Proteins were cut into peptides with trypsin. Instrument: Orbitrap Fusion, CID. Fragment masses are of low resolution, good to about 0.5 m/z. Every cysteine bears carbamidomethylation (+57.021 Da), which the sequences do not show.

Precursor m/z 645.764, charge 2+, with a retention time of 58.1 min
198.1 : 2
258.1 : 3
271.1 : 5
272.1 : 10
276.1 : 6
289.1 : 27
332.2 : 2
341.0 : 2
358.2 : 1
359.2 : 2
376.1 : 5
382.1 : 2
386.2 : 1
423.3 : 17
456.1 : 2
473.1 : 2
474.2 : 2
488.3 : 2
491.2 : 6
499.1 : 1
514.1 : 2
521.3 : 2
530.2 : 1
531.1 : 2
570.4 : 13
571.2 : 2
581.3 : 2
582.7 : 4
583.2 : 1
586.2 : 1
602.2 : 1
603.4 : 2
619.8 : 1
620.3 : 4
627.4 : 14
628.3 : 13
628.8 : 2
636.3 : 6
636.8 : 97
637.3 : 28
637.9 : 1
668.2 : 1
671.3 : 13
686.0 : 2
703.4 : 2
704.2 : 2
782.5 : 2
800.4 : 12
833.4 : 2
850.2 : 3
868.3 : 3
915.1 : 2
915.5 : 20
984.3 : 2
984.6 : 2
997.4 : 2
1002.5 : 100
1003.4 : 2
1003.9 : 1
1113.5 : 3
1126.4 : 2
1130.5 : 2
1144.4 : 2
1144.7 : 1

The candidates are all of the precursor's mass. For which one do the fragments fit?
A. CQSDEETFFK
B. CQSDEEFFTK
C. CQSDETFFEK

Final answer: C, CQSDETFFEK. Count the b and y ions that match: 12 for A, 10 for B and 14 for C.

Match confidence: confident
Ions assigned:
258.1  y2-18
271.1  b2-18
272.1  b2-17
276.1  y2
289.1  b2
376.1  b3
423.3  y3
491.2  b4
570.4  y4
620.3  b5
636.8  precursor-18^2
671.3  y5
782.5  y6-18
800.4  y6
850.2  b7-18
868.3  b7
915.5  y7
997.4  b8-18
1002.5  y8
1003.4  y8 M+1
1113.5  y9-17
1126.4  b9-18